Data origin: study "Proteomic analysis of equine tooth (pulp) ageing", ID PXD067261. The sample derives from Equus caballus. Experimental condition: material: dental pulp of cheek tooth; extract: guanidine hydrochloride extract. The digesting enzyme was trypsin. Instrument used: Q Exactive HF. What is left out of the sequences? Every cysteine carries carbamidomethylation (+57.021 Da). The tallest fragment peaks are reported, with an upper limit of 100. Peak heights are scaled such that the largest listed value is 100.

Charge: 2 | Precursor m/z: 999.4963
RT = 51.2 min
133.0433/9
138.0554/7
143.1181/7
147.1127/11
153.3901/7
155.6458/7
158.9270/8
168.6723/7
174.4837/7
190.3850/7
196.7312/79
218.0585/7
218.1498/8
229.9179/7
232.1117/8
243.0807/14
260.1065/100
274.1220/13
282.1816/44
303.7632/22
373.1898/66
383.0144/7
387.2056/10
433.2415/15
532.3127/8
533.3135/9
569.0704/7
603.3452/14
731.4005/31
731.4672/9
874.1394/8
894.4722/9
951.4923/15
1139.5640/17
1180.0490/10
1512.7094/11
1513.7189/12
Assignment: VCLLGCGVSTGYGAAVNTAK, probability 99%
Modified residues: only the fixed ones | Precursor error: +3.5 ppm | Bonds covered: 12 of 19 | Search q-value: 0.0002 | Order taken from the database: V1-C2, G5-V8, S9-T10, G13-A14, N17-T18
Peak labels:
* 133.0433 = C(cam) immonium
* 147.1127 = y1
* 218.0585 = int. GC
* 218.1498 = y2
* 232.1117 = a2
* 260.1065 = b2
* 274.1220 = int. CL
* 373.1898 = b3
* 387.2056 = int. CLL
* 433.2415 = y4
* 532.3127 = y5
* 603.3452 = y6
* 731.4005 = y8
* 894.4722 = y9
* 951.4923 = y10
* 1139.5640 = y12
* 1512.7094 = y16
* 1513.7189 = y16 isotope